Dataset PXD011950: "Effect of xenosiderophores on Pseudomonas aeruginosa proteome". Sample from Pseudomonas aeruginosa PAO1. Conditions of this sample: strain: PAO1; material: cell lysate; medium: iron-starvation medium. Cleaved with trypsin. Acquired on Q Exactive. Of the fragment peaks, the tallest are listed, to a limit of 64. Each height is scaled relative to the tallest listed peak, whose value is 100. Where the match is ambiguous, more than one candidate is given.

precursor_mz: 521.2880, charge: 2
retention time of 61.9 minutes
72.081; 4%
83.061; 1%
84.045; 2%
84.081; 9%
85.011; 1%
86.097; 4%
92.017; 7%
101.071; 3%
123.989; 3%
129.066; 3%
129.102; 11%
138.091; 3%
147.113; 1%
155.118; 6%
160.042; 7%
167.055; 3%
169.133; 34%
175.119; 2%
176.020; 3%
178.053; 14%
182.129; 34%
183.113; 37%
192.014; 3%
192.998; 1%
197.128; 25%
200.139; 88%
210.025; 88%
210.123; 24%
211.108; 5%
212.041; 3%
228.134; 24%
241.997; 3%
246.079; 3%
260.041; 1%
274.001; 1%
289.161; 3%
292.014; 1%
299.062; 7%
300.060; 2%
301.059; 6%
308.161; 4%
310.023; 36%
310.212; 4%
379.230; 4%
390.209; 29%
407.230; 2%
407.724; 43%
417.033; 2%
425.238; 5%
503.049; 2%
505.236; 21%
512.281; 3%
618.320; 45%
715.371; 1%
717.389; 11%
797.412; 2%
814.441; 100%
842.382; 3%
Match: QVPVLDTGGR [0.99]
Modifications: none
Molecular formula: C44H76N14O15
Calculated monoisotopic mass: 1040.5615 Da
Protein match: Thiosulfate-binding protein (cysP, Q9I3L9)
Protein positions: 186-195
Annotation: 175.12 [y1+]; 289.16 [y3+]; 390.21 [y4+]; 505.24 [y5+]; 618.32 [y6+]; 717.39 [y7+]; 814.44 [y8+]; 407.72 [y8++]; 228.13 [b2+]; 797.41 [y8-NH3+]; 210.12 [b2-H2O+]; 211.11 [b2-NH3+]; 308.16 [b3-NH3+]; 407.23 [b4-NH3+]; 101.07 [a1+]; 200.14 [a2+]; 512.28 [precursor-H2O++]; 169.13 [internal VP-CO]; 197.13 [internal VP]; 310.21 [internal PVL]; 425.24 [internal PVLD]; 72.08 [V immonium]; 84.05 [Q-NH3 immonium]; 86.10 [L/I immonium]